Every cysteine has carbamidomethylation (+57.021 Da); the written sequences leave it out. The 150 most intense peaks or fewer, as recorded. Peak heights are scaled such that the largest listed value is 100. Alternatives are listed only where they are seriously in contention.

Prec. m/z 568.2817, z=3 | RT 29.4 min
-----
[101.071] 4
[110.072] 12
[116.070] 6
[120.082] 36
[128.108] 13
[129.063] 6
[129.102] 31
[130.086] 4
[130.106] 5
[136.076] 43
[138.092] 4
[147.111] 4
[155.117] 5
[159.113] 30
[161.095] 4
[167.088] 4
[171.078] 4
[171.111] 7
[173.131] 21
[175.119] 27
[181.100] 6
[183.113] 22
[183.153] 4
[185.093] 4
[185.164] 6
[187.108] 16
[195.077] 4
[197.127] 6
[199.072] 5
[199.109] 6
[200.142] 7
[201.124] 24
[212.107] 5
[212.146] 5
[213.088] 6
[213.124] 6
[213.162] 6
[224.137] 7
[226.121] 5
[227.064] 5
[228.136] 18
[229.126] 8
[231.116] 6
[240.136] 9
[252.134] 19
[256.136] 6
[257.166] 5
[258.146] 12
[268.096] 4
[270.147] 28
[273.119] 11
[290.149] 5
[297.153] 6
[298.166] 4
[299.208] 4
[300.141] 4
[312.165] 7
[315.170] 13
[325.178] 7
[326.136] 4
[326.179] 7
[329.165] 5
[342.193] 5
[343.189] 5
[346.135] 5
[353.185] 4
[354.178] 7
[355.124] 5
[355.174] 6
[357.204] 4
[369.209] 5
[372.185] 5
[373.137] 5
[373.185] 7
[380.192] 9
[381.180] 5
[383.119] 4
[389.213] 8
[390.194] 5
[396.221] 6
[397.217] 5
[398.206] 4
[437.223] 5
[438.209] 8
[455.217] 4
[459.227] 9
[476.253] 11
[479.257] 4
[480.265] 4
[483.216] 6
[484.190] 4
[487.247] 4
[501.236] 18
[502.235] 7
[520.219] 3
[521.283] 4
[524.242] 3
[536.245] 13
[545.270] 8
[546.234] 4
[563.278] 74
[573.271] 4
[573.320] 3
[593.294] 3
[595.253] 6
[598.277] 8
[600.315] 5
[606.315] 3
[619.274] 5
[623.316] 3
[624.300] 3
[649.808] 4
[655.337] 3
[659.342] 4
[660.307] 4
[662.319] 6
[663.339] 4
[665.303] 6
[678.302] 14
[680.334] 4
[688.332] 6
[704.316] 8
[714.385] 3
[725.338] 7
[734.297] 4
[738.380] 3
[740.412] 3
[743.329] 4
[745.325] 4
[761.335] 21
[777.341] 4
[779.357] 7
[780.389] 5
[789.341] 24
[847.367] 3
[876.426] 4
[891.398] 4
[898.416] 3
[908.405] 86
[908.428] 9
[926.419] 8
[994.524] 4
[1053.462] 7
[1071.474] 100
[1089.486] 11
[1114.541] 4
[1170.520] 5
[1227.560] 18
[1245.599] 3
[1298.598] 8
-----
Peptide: VTSVAGVYFTDSSVDR (very high, 99%)
Mods: none
Calculated mass: 1701.8210 Da
Bond coverage: 11 of 15
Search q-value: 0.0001
Residues the ladder does not order: V1-T2, S3-A5, G6-V7
Fragment ions: y1 175.12, y2 290.15, y3 389.21, y4 476.25, y5 563.28, y6 678.30, y7 779.36, y8 926.42, y9 1089.49, y11 1245.60, b2 201.12, y2-17 273.12, y3-17 372.19, y4-17 459.23, y5-18 545.27, y6-18 660.31, y7-18 761.34, y7-18(2+) 381.18, y8-18 908.41, y9-18 1071.47, y9-18(2+) 536.25, y10-18 1170.52, y11-18 1227.56, y12-18 1298.60, y12-18(2+) 649.81, b2-18 183.11, b3-18 270.15, b4-18 369.21, a2 173.13, SV-28 internal 159.11, SV internal 187.11, VAG internal 228.14, SVA-18 internal 240.14, SVA internal 258.15, SVAG internal 315.17, immonium F 120.08, immonium Y 136.08

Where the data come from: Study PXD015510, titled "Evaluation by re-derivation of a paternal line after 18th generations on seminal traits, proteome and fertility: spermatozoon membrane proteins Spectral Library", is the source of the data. The specimen is from Oryctolagus cuniculus cuniculus. Protease used: trypsin. Acquired on TripleTOF 5600.